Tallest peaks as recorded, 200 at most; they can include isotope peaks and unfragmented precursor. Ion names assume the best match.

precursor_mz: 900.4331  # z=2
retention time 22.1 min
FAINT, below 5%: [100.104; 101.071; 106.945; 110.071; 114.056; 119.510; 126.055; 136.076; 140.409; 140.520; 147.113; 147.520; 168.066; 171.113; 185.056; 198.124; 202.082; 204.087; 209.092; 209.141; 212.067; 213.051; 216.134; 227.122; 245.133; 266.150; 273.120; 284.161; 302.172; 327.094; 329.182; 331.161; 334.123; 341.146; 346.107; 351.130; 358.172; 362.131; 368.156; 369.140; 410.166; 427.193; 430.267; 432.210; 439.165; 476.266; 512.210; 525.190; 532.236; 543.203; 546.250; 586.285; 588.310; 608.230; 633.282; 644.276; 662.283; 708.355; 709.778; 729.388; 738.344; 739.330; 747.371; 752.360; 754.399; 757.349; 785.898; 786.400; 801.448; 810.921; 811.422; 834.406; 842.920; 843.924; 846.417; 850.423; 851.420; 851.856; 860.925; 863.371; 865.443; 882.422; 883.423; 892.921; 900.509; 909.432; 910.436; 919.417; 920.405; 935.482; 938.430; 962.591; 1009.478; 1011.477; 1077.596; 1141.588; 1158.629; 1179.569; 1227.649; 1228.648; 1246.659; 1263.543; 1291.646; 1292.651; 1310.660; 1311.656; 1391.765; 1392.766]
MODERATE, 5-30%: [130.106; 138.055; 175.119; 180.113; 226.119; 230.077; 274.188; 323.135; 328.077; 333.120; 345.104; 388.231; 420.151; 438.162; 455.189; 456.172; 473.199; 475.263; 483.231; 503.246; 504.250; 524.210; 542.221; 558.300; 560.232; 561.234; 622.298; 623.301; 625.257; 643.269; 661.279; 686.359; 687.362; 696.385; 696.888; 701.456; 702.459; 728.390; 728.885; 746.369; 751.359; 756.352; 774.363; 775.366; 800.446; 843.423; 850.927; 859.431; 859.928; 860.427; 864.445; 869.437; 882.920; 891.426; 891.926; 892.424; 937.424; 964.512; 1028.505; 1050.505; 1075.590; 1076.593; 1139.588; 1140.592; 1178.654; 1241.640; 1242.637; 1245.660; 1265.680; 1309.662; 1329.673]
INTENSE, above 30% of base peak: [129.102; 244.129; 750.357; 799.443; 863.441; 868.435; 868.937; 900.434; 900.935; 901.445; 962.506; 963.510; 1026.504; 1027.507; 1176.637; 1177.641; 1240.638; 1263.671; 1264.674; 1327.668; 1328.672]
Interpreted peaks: 175.12 -> y1 +R; 274.19 -> y2 +V; 388.23 -> y3 +N; 475.26 -> y4 +S; 622.30 -> y5 +M[Oxidation]; 750.36 -> y6 +Q; 863.44 -> y7 +L; 1026.50 -> y8 +Y; 1139.59 -> y9 +L; 1240.64 -> y10 +T; 1327.67 -> y11 +S; 728.39 -> y12++ +K; 785.90 -> y13++ +D; 842.92 -> y14++ +N; 230.08 -> b2 +DN; 345.10 -> b3 +D; 473.20 -> b4 +K; 560.23 -> b5 +S; 661.28 -> b6 +T; 774.36 -> b7 +L; 937.42 -> b8 +Y; 1050.51 -> b9 +L; 558.30 -> y5-CH4SO; 686.36 -> y6-CH4SO; 799.44 -> y7-CH4SO; 846.42 -> y7-NH3; 962.51 -> y8-CH4SO; 1009.48 -> y8-NH3; 1075.59 -> y9-CH4SO; 1176.64 -> y10-CH4SO; 1263.67 -> y11-CH4SO; 1309.66 -> y11-H2O; 1391.77 -> y12-CH4SO; 696.39 -> y12-CH4SO++; 810.92 -> y14-CH4SO++; 834.41 -> y14-NH3++; 212.07 -> b2-H2O; 213.05 -> b2-NH3; 327.09 -> b3-H2O; 328.08 -> b3-NH3; 455.19 -> b4-H2O; 456.17 -> b4-NH3; 542.22 -> b5-H2O; 543.20 -> b5-NH3; 643.27 -> b6-H2O; 756.35 -> b7-H2O; 919.42 -> b8-H2O; 920.41 -> b8-NH3; 202.08 -> a2; 532.24 -> a5; 633.28 -> a6; 746.37 -> a7; 909.43 -> a8; 868.44 -> prec-CH4SO++; 891.43 -> prec-H2O++; 891.93 -> prec-NH3++; 900.43 -> prec++; 198.12 -> int. KS-H2O; 216.13 -> int. KS; 244.13 -> int. DK; 284.16 -> int. STL-H2O; 302.17 -> int. STL; 331.16 -> int. DKS; 358.17 -> int. NDK; 430.27 -> int. KSTL; 432.21 -> int. DKST; 101.07 -> Imm-Q; 136.08 -> Imm-Y; 245.13 -> int. DK 13C; 346.11 -> b3 13C; 476.27 -> y4 13C; 561.23 -> b5 13C; 623.30 -> y5 13C; 644.28 -> b6-H2O 13C; 662.28 -> b6 13C; 687.36 -> y6-CH4SO 13C; 696.89 -> y12-CH4SO++ 13C; 728.89 -> y12++ 13C; 729.39 -> y12++ 13C2; 747.37 -> a7 13C; 751.36 -> y6 13C; 752.36 -> y6 13C2; 757.35 -> b7-H2O 13C; 775.37 -> b7 13C; 786.40 -> y13++ 13C; 800.45 -> y7-CH4SO 13C; 801.45 -> y7-CH4SO 13C2; 811.42 -> y14-CH4SO++ 13C; 843.42 -> y14++ 13C; 843.92 -> y14++ 13C2; 864.45 -> y7 13C; 865.44 -> y7 13C2; 868.94 -> prec-CH4SO++ 13C; 869.44 -> prec-CH4SO++ 13C2; 892.42 -> prec-NH3++ 13C; 892.92 -> prec-NH3++ 13C2; 900.94 -> prec++ 13C; 901.45 -> prec++ 13C2; 910.44 -> a8 13C; 938.43 -> b8 13C; 963.51 -> y8-CH4SO 13C; 964.51 -> y8-CH4SO 13C2; 1027.51 -> y8 13C; 1028.51 -> y8 13C2; 1076.59 -> y9-CH4SO 13C; 1077.60 -> y9-CH4SO 13C2; 1140.59 -> y9 13C; 1141.59 -> y9 13C2; 1177.64 -> y10-CH4SO 13C; 1178.65 -> y10-CH4SO 13C2; 1241.64 -> y10 13C; 1242.64 -> y10 13C2; 1264.67 -> y11-CH4SO 13C; 1265.68 -> y11-CH4SO 13C2; 1310.66 -> y11-H2O 13C; 1311.66 -> y11-H2O 13C2; 1328.67 -> y11 13C; 1329.67 -> y11 13C2; 1392.77 -> y12-CH4SO 13C
Interpretation: DNDKSTLYLQM[Oxidation]SNVR
Probability: 0.99
Mods: oxidation on M11; Theoretical neutral mass: 1798.8520 Da; Mass error: -0.2 ppm; Matched intensity: 78%; Cleavages seen: 14 of 14; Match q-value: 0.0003; Precursor neutral mass: 1798.852 Da; Stretches of unproven order: none

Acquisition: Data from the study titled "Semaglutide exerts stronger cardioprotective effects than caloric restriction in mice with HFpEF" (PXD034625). The sample originates from Mus musculus. Sample details: material: blood plasma. Cleavage enzyme: trypsin. The technique used to fragment the peptides was HCD.